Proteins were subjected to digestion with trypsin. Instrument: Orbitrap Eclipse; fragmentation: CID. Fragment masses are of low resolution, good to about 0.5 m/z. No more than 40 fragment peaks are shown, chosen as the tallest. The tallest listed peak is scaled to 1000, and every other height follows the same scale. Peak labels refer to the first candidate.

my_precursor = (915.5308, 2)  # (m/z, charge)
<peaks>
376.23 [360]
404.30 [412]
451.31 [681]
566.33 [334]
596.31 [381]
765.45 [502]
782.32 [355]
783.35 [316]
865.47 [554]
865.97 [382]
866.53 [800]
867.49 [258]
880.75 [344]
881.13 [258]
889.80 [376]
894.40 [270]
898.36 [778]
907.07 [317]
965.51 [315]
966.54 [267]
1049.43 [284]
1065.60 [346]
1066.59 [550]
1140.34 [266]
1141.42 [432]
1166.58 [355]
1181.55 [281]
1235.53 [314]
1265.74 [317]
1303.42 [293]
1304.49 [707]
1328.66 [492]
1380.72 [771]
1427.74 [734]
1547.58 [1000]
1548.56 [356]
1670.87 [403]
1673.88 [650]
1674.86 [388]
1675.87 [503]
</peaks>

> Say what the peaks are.
376.23: a1; 404.30: b1; 451.31: y1; 566.33: y2; 765.45: b4; 865.47: y5; 866.53: b5; 867.49: b5 13C; 965.51: b6; 1065.60: y7

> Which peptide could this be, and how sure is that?
[TMTpro]-VVFDTVAEVDK[TMTpro] [0.99]

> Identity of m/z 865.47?
The ion at m/z 865.47 is y5, corresponding to the last 5 residues (AEVDK), charge 1+.